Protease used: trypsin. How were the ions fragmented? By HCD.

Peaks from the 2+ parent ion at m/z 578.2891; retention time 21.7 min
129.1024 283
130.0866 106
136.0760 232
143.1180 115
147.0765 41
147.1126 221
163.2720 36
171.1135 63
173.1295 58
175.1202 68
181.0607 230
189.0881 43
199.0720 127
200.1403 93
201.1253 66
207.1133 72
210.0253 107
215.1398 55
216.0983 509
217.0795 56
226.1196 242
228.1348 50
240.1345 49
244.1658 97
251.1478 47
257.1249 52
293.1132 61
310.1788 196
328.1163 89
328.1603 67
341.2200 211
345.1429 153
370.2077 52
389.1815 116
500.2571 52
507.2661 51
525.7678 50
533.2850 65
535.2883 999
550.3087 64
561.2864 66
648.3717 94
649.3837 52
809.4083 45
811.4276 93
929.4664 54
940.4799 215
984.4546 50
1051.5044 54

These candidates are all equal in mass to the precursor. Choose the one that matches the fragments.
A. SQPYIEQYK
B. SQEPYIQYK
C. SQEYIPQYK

Option C. The counts of b and y ions that match are 4 for A, 6 for B and 8 for C.

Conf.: 99%
Marked peaks: y4 (535.29), b2 (216.10), y1-H2O (129.10), int(PQ) (226.12), immonium Y (136.08), y1 (147.11), y7 (940.48), y2 (310.18), b3 (345.14), b2-NH3 (199.07), int(PQY) (389.18), y1-NH3 (130.09), y5 (648.37), y6 (811.43), b3-NH3 (328.12), int(EY) (293.11), y8-NH3 (1051.50), y8-H2O++ (525.77)